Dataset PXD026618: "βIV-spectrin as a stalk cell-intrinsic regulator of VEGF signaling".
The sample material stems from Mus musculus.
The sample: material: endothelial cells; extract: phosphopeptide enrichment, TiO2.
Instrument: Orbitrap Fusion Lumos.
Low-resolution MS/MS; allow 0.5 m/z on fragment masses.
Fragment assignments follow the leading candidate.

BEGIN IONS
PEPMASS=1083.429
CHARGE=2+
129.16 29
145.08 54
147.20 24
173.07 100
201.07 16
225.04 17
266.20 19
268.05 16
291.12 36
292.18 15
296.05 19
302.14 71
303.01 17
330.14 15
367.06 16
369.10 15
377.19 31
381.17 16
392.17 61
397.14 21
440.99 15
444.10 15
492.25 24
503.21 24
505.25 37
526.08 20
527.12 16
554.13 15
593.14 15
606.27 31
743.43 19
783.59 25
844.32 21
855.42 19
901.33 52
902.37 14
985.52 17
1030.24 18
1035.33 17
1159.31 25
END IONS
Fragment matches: y1 +K 147.20 | y3 +GS 291.12 | y4 +T 392.17 | y5 +L 505.25 | y6 +T 606.27 | y7 +H 743.43 | y8 +T 844.32 | y9 +G 901.33 | y10 +E 1030.24 | y11 +E 1159.31 | b2 +TA 173.07 | b3 +E 302.14 | y1-18 129.16 | b4-18 397.14 | a2 145.08 | a5 554.13 | y9 13C 902.37
Top candidate: TAELS[Phospho]T[Phospho]DEEEGTHTLTGSK (confidence 98%)
Share of listed intensity explained: 60% | Bond coverage: 12 of 18 | Protein match: Intron Large complex component GCFC2 (Gcfc2, Q8BKT3) | Location: 81-99 | Protein's organism: Mus musculus | Order not fixed by the main ion series: T1-A2, L4-E8, G17-S18